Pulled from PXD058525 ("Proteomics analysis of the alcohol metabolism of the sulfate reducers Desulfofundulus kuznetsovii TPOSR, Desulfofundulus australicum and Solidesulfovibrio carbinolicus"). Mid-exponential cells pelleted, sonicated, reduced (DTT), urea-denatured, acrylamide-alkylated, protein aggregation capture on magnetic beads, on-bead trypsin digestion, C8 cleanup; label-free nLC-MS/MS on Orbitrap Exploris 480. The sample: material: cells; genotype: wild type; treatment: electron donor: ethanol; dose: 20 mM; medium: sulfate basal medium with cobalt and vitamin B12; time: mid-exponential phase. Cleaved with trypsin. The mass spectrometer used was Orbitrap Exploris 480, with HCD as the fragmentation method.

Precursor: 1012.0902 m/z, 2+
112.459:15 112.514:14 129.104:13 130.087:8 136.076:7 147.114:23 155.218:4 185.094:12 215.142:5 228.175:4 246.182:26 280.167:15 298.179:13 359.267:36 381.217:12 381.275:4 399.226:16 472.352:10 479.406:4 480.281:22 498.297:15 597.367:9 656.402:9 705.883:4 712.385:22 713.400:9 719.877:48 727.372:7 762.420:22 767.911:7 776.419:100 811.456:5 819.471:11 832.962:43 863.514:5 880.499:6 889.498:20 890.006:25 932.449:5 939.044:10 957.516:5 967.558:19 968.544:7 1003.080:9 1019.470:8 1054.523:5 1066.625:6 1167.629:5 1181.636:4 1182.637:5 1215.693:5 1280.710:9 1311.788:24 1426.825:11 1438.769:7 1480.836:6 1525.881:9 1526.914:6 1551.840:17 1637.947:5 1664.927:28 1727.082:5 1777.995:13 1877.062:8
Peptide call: PSITVVDVRPEMNLILVK
Estimated confidence: very strong, 99%
Lower-ranked matches: none close
PTMs: none
Intensity explained: 78%
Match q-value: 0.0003
Source protein: Large ribosomal subunit protein uL3 (rplC, A0A4P6HMJ8)
Location: 176-193
Observed mass: 2022.166 Da
Termini: one end was not made by the enzyme
Residues the ladder does not order: P1-S2, P10-N13
Labelled peaks:
m/z 776.419: b14^2
m/z 719.877: b13^2
m/z 832.962: b15^2
m/z 359.267: y3
m/z 1664.927: b15
m/z 246.182: y2
m/z 890.006: b16^2+i
m/z 1311.788: y11
m/z 147.114: y1
m/z 712.385: b7
m/z 480.281: b5-18
m/z 889.498: b16^2
m/z 967.558: b9
m/z 1551.840: b14
m/z 399.226: b4
m/z 280.167: b3-18
m/z 498.297: b5
m/z 129.104: y1-18
m/z 1777.995: b16
m/z 298.179: b3
m/z 185.094: b2
m/z 381.217: b4-18
m/z 1426.825: y12
m/z 939.044: b17^2
m/z 472.352: y4
m/z 1003.080: precursor-18^2
m/z 597.367: b6
m/z 1525.881: y13
m/z 656.402: y11^2
m/z 130.087: y1-17
m/z 1877.062: b17
m/z 1438.769: b13
m/z 767.911: b14-17^2
m/z 880.499: b16-18^2
m/z 215.142: internal IT
m/z 863.514: y15^2
m/z 811.456: b8